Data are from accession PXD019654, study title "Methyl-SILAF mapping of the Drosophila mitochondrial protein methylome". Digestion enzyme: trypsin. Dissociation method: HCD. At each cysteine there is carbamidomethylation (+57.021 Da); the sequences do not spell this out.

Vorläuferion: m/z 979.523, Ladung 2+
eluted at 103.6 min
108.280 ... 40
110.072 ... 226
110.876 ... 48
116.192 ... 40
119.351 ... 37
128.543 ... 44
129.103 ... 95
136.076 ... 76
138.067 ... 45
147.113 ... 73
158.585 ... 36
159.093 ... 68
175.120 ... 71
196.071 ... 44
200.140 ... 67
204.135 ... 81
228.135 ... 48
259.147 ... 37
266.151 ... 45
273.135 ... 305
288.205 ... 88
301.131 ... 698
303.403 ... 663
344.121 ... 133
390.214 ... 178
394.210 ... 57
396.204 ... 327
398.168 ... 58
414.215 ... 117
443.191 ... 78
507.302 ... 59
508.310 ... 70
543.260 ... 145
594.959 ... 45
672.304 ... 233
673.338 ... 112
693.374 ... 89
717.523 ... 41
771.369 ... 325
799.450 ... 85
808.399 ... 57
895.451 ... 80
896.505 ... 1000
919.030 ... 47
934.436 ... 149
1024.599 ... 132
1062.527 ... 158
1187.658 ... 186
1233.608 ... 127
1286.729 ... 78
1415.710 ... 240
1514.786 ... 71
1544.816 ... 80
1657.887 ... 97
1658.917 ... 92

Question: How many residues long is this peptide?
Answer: Its length is 16 residues.

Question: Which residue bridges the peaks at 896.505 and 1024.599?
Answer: Observed 128.094, residue mass 128.095, matched to lysine (K).

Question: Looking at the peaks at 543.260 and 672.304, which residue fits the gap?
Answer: The spacing comes out at 129.044. That corresponds to glutamate (E), residue mass 129.043.

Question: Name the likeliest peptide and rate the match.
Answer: HYLEEVYKPPAQLWGK
Posterior probability: 90%
Competing matches: none

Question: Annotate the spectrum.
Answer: 147.11 (y1), 204.14 (y2), 390.21 (y3), 799.45 (y7), 896.51 (y8), 1024.60 (y9), 1187.66 (y10), 1286.73 (y11), 1544.82 (y13), 1657.89 (y14), 301.13 (b2), 414.22 (b3), 543.26 (b4), 672.30 (b5), 771.37 (b6), 934.44 (b7), 1062.53 (b8), 129.10 (y1-H2O), 396.20 (b3-H2O), 273.14 (a2), 266.15 (internal-PPA), 394.21 (internal-PPAQ), 693.37 (internal-PPAQLW), 110.07 (H immonium), 136.08 (Y immonium), 159.09 (W immonium)

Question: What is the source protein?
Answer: EG:BACR7A4.9 protein (EG:BACR7A4.9, Q9NF72), residues 216 to 231 (other genes whose proteins hold it: 2).

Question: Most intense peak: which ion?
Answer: The ion at m/z 896.505 is y8, corresponding to the last 8 residues (PPAQLWGK), charge 1+.

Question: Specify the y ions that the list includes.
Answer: y1, y2, y3, y7, y8, y9, y10, y11, y13 and y14.

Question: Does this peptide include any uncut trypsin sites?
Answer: Missed cleavages: none.